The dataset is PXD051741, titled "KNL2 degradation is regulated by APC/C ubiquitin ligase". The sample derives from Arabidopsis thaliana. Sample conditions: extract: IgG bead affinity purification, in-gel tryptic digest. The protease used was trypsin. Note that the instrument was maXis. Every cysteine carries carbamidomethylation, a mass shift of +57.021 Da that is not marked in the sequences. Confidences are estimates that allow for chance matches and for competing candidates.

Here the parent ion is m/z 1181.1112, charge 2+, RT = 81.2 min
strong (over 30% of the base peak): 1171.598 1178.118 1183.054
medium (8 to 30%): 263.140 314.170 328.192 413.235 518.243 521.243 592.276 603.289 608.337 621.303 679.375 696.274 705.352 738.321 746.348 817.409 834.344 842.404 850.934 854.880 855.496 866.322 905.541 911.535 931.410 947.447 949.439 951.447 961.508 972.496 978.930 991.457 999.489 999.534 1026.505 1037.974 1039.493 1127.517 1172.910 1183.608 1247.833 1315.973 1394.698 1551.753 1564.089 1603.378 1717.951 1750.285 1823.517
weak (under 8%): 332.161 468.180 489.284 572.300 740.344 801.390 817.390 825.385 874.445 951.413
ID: ASYAAQLMQYETVLLAYINAK (90%)
Formula: C108H169N25O32S | Calculated mass: 2360.2086 Da | Precursor error: -0.3 ppm | Share of listed intensity explained: 12% | Bonds covered: 6 of 20 | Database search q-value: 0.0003 | Observed mass: 2360.208 Da
Ions assigned:
* 592.276 = b(6)
* 608.337 = y(5)
* 679.375 = y(6)
* 705.352 = b(7)
* 905.541 = y(8)
* 1127.517 = b(10)
* 1551.753 = b(14)-18